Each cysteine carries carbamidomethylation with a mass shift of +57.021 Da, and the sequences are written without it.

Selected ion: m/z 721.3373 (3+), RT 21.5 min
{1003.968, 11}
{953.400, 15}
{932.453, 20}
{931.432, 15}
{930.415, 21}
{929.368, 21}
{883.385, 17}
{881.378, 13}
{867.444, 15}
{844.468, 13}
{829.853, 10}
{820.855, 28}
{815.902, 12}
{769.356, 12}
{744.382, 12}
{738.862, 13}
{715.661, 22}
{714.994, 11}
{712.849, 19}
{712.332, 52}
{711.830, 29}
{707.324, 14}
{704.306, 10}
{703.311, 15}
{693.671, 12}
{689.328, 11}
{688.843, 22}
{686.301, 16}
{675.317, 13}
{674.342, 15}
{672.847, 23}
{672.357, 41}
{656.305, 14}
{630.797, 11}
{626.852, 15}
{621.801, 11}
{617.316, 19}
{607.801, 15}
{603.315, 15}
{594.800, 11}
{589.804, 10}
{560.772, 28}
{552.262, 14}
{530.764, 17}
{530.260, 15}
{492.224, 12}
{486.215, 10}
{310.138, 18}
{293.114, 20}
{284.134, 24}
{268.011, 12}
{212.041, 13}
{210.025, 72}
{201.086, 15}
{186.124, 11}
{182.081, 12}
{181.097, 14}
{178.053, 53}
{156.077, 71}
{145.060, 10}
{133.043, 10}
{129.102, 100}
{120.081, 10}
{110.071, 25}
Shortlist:
1. SGKKGKTGCTDINECEIGAH	90%
Error: +0.4 ppm
Intensity explained: 27%
Backbone bonds with an ion: 9 of 19
Taxon: Homo sapiens
Order taken from the database: S1-G2, G5-D11, C15-E16, G18-A19
Explained peaks:
110.07	Imm-H
133.04	Imm-C(cam)
145.06	b2+
156.08	y1+
284.13	y3+
552.26	b11-NH3++
560.77	b11++
617.32	b12++
674.34	b13++
686.30	y6+
715.66	parent-NH3+++
738.86	b14++
881.38	y16++
883.39	b16++
929.37	y8+
931.43	b17-NH3++
1003.97	b19++

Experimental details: The analysed material came from Homo sapiens. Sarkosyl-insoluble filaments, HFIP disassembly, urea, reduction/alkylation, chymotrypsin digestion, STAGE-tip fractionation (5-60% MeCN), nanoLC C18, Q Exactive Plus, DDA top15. Recorded for this sample: material: prefrontal cortex, sarkosyl-insoluble filament extract; clinical group: FTLD-TDP type C; extract: sarkosyl-insoluble, chymotrypsin digest; fraction: 1. The protease used was chymotrypsin. Mass spectrometer Q Exactive Plus, fragmentation HCD.